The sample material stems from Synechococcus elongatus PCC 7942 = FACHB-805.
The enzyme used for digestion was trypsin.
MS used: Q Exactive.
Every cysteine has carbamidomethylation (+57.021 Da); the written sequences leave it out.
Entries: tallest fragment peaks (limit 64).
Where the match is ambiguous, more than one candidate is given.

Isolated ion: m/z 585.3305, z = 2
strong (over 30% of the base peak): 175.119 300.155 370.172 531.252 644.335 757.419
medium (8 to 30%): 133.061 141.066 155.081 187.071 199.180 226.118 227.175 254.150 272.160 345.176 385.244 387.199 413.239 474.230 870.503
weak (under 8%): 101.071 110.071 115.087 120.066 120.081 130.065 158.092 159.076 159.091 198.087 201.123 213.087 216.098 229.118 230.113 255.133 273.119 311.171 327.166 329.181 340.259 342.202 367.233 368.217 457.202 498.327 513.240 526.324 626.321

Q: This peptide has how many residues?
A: The peptide is 11 residues long.

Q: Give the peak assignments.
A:
* 175.119 = y1
* 387.199 = y3
* 474.230 = y4
* 531.252 = y5
* 644.335 = y6
* 757.419 = y7
* 870.503 = y8
* 187.071 = b2
* 300.155 = b3
* 413.239 = b4
* 526.324 = b5
* 158.092 = y1-NH3
* 273.119 = y2-NH3
* 370.172 = y3-NH3
* 457.202 = y4-NH3
* 513.240 = y5-H2O
* 626.321 = y6-H2O
* 159.076 = a2
* 272.160 = a3
* 385.244 = a4
* 498.327 = a5
* 199.180 = int(LL-CO)
* 201.123 = int(DL-CO)
* 213.087 = int(PD)
* 227.175 = int(LL)
* 229.118 = int(DL)
* 340.259 = int(LLI)
* 342.202 = int(DLL)

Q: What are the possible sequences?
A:
#1 ADLLILGSPDR (prob. 99%)

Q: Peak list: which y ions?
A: y1, y3, y4, y5, y6, y7 and y8.

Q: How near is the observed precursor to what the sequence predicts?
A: A theoretical m/z of 585.3299 puts the error at +1.1 ppm.